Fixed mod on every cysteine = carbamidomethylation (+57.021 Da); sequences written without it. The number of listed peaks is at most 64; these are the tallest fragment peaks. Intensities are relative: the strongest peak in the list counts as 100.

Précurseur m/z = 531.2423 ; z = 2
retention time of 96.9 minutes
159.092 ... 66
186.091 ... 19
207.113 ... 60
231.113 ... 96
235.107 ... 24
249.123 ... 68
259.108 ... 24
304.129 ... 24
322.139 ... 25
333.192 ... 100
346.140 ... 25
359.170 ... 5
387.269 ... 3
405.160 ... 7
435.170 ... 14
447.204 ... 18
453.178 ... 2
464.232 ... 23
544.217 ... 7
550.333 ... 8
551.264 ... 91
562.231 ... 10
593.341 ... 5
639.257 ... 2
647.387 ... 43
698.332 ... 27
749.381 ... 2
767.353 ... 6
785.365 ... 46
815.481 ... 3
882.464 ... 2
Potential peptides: {"EFSFSMWK": 0.99}
PTMs: none; Formula: C51H68N10O13S; Error: +1.2 ppm; Matched intensity: 74%; Backbone bonds with an ion: 5 of 7; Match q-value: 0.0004; From protein: Complement C5 isoform X1 (c5, A0A1S3PRG9)
Annotation:
  333.19 y2+
  551.26 y4+
  249.12 a2+
  159.09 immonium W
  207.11 int. FS-CO
  785.37 y6+
  698.33 y5+
  322.14 int. SFS
  346.14 b3-H2O+
  259.11 b2-H2O+
  304.13 int. SFS-H2O
  235.11 int. FS
  464.23 y3+
  447.20 y3-NH3+
  405.16 int. SMW
  767.35 y6-H2O+
  453.18 int. SFSM

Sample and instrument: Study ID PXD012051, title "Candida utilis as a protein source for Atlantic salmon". Organism(s): Salmo salar. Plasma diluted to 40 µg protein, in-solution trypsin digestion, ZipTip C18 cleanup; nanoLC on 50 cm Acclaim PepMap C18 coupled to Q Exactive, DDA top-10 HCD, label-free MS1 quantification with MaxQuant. Experimental condition: material: blood plasma. Protease: trypsin. Analysis was carried out on Q Exactive.